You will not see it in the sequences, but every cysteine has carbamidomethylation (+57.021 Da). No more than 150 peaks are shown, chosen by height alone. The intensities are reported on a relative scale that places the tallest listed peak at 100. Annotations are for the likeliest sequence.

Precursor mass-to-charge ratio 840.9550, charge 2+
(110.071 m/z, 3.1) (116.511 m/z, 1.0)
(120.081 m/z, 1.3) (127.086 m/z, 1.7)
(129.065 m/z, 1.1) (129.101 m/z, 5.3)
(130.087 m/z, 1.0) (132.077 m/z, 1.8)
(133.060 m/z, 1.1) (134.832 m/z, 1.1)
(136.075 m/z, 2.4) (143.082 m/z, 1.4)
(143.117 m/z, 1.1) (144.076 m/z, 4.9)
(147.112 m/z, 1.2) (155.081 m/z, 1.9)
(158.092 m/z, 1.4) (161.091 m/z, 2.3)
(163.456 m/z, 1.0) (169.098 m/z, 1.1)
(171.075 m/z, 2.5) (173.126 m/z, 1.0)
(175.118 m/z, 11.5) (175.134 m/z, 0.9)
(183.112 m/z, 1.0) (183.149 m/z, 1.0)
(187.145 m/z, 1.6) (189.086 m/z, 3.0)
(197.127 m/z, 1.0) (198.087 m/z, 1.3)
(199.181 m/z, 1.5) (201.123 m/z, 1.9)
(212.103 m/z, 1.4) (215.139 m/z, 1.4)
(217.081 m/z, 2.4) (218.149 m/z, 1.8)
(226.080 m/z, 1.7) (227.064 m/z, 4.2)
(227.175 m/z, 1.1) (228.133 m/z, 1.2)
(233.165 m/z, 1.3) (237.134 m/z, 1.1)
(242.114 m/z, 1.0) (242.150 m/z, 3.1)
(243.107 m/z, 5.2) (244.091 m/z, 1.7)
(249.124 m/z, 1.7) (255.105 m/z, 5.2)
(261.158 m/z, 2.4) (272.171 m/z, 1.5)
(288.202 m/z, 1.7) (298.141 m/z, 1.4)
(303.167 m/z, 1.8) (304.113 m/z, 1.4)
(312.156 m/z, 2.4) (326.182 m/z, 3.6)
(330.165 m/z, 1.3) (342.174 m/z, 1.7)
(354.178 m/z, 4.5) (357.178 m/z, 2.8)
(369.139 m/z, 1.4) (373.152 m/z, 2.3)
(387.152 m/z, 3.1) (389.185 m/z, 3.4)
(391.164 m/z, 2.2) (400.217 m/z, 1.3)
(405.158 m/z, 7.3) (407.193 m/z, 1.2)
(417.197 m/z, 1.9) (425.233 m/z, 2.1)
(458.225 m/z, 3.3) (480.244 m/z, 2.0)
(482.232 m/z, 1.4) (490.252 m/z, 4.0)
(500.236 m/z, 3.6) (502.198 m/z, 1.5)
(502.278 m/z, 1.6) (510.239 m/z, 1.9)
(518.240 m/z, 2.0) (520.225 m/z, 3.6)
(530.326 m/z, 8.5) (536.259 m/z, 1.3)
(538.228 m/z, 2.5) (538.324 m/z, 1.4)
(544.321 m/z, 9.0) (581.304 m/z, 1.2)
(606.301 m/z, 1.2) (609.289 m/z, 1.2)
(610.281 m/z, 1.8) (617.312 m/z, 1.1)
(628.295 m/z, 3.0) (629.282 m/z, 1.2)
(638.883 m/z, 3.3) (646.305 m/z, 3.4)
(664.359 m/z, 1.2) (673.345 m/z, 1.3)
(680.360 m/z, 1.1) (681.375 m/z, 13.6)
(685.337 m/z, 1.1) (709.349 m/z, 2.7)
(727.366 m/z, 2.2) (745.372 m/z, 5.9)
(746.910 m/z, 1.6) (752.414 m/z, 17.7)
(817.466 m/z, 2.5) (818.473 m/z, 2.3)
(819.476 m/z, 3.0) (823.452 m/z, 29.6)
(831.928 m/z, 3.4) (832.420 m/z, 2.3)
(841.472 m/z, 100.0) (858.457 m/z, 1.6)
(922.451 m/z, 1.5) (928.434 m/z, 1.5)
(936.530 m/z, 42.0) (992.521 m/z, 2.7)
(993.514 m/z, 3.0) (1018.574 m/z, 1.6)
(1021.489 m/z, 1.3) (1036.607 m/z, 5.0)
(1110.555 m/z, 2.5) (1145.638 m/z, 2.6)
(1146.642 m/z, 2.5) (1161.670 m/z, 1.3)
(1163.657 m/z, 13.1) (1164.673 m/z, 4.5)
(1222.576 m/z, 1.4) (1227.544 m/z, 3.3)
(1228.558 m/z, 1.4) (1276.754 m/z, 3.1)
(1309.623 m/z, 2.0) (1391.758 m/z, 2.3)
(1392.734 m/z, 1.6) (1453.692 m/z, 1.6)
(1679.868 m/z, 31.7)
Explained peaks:
| m/z | ion |
|---|---|
| 110.071 | immonium H |
| 129.065 | int(GA) |
| 143.082 | int(AA) |
| 158.092 | y1-17 |
| 161.091 | a2 |
| 171.075 | b2-18 |
| 175.118 | y1 |
| 189.086 | b2 |
| 217.081 | int(TD) |
| 228.133 | int(QV) |
| 242.150 | int(LQ) |
| 288.202 | y2 |
| 304.113 | int(STD) |
| 312.156 | int(TDL-18) |
| 330.165 | int(TDL) |
| 357.178 | int(DLQ) |
| 387.152 | b4-18 |
| 405.158 | b4 |
| 417.197 | int(STDL) |
| 458.225 | int(TDLQ) |
| 490.252 | a5 |
| 500.236 | b5-18 |
| 518.240 | b5 |
| 544.321 | y5 |
| 628.295 | b6-18 |
| 629.282 | b6-17 |
| 638.883 | y12^2+ |
| 646.305 | b6 |
| 664.359 | y6-17 |
| 681.375 | y6 |
| 727.366 | b7-18 |
| 745.372 | b7 |
| 746.910 | y14^2+ |
| 752.414 | y7 |
| 823.452 | y8 |
| 858.457 | b8 |
| 936.530 | y9 |
| 1018.574 | y10-17 |
| 1163.657 | y11 |
| 1276.754 | y12 |
| 1391.758 | y13 |
Possible peptides:
1. TSTDLQVLAAHGAQIR | 0.99
Modifications: none
Formula: C71H121N23O24
Theoretical neutral mass: 1679.8955 Da
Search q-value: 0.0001
From protein: 5'-3' exonuclease PLD4 (Pld4, Q8BG07)
Protein positions: 184-199
Protein's organism: Mus musculus
Observed mass: 1679.895 Da

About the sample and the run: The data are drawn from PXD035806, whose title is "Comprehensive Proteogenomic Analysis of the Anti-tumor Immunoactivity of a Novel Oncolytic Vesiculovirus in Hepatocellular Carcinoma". Sample: Mus musculus. Proteomic profiling of mouse tumor and tissue samples after treatment with the oncolytic Jurona virus in hepatocellular carcinoma models. Treated tumors are compared with PBS-injected controls, and some groups also received anti-PD-1. FFPE tissue deparaffinized with xylene, lysed in SDS, FASP digestion with trypsin; C18 nanoLC 60 min gradient; Orbitrap Exploris 480, DDA, HCD. Recorded for this sample: extract: FFPE tissue, SDS lysis, FASP trypsin digestion. For digestion, trypsin was used. Instrument used: Orbitrap Exploris 480.